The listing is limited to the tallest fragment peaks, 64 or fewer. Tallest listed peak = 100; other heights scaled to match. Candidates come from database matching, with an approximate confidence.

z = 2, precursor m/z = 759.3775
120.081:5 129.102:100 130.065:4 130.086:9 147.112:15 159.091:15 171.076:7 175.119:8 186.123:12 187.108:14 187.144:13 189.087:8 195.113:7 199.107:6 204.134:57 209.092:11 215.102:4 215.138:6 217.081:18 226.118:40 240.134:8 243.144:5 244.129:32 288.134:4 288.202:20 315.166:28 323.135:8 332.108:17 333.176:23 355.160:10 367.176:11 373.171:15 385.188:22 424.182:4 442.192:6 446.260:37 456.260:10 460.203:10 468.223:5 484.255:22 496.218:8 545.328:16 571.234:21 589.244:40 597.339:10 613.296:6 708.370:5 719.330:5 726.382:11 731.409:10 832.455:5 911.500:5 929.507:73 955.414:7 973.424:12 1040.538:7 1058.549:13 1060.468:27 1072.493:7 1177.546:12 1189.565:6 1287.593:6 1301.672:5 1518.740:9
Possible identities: {"TDDKEPTWVLEGK": "99%"}
Modified residues: none
Elemental formula: C67H104N16O24
Theoretical neutral mass: 1516.7409 Da
Error: -0.3 ppm
Bond coverage: 11 of 12
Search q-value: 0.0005
Species: Spodoptera frugiperda
Interpreted peaks:
  147.112 y1
  204.134 y2
  333.176 y3
  446.260 y4
  545.328 y5
  731.409 y6
  832.455 y7
  929.507 y8
  1058.549 y9
  1301.672 y11
  217.081 b2
  332.108 b3
  460.203 b4
  589.244 b5
  973.424 b8
  1072.493 b9
  129.102 y1-H2O
  130.086 y1-NH3
  186.123 y2-H2O
  187.108 y2-NH3
  315.166 y3-H2O
  911.500 y8-H2O
  1040.538 y9-H2O
  442.192 b4-H2O
  571.234 b5-H2O
  955.414 b8-H2O
  189.087 a2
  199.107 int PT
  244.129 int DK
  288.134 int TW
  355.160 int DKE-H2O
  367.176 int PTW-H2O
  373.171 int DKE
  385.188 int PTW
  484.255 int PTWV
  597.339 int PTWVL
  726.382 int PTWVLE
  159.091 imm(W)

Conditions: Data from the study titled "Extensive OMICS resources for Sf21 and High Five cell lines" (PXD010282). Species in the dataset: Spodoptera frugiperda and Trichoplusia ni. The sample: strain: Sf21; material: cells; extract: tryptic peptides, high pH reversed-phase prefractionated; method: MaxQuant Andromeda peak list, HCD FTMS. enzyme=trypsin. Charge deconvolution was applied to those fragments whose charge was readable.